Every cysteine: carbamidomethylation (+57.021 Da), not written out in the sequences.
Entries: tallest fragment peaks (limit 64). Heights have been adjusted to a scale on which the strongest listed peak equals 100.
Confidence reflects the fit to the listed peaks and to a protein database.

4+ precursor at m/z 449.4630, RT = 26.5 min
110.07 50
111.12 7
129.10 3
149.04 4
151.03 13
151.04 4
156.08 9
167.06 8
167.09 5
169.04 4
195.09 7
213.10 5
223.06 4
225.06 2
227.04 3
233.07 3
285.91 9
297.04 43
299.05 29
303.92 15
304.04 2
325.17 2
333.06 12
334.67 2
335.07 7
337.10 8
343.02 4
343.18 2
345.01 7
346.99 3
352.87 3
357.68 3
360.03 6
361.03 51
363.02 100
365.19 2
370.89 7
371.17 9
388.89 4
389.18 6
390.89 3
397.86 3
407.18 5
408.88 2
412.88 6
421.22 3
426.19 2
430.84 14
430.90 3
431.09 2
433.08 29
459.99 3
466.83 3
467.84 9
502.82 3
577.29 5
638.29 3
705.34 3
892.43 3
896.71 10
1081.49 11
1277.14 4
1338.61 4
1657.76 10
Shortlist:
1) HGLGHGHEQQHGLGHGH (prob. 99%)
Backbone bonds with an ion: 9 of 16; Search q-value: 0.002; Protein match: Kininogen-1 (KNG1, P01042); Organism: Homo sapiens; Stretches of unproven order: L3-G4, H5-Q10, G14-H15
Peak annotations: imm H (110.07) | y1 (156.08) | a2 (167.09) | b2 (195.09) | y2 (213.10) | y7(2+) (357.68) | b4 (365.19) | y4 (407.18) | y6 (577.29) | b12(2+) (638.29) | b10 (1081.49) | y16 (1657.76)

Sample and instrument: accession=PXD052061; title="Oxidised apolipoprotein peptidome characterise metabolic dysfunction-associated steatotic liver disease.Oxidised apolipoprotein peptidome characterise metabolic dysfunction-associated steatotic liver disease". Sample species: Homo sapiens. The sample: material: serum. A protease was not used on the sample before the peptides were measured. Acquisition was done on Q Exactive.